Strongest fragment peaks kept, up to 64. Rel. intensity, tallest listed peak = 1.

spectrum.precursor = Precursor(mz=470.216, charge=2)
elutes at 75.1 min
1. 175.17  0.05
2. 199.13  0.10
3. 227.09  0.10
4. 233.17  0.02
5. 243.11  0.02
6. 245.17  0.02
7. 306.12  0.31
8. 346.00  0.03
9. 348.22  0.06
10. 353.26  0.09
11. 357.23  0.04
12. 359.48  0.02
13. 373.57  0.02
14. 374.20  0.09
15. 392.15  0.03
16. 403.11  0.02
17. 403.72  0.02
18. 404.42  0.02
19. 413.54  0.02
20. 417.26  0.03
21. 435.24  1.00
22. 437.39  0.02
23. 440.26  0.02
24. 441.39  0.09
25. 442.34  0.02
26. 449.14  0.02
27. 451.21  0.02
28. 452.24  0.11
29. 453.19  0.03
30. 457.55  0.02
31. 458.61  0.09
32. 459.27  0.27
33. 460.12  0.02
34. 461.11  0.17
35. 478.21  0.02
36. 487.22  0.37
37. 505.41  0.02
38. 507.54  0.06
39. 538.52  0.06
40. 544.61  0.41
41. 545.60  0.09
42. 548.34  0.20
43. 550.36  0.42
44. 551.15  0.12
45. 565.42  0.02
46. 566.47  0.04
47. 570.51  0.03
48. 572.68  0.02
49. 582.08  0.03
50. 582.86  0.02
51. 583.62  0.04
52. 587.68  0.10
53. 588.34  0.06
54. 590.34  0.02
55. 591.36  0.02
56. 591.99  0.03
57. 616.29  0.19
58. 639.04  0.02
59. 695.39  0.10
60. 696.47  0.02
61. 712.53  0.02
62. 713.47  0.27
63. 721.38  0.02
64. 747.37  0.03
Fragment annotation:
175.17 y1
306.12 y2
435.24 y3
548.34 y4
695.39 y5
348.22 y5(2+)
392.15 b3
417.26 y3-18
227.09 b2-18
374.20 b3-18
487.22 b4-18
616.29 b5-18
747.37 b6-18
461.11 precursor-18(2+)
696.47 y5 iso1
Candidates: {"EDFIEMR": 0.99}
Formula: C40H62N10O14S | Share of listed intensity explained: 47% | Protein: Serine-protein kinase RsbW (rsbW, A6QIR1) | Position in protein: 5-11 | Organism: Staphylococcus aureus

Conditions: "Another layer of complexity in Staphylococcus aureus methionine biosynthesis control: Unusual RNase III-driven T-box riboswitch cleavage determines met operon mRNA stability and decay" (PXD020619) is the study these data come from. In terms of species, the sample is from Staphylococcus aureus subsp. aureus str. Newman. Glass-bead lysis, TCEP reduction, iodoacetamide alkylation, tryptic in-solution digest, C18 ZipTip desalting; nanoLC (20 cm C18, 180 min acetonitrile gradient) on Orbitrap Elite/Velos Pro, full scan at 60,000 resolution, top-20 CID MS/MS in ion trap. Peptides were produced with trypsin as the protease. Frag. method: CID. MS2 resolution: low (0.5 m/z tolerance).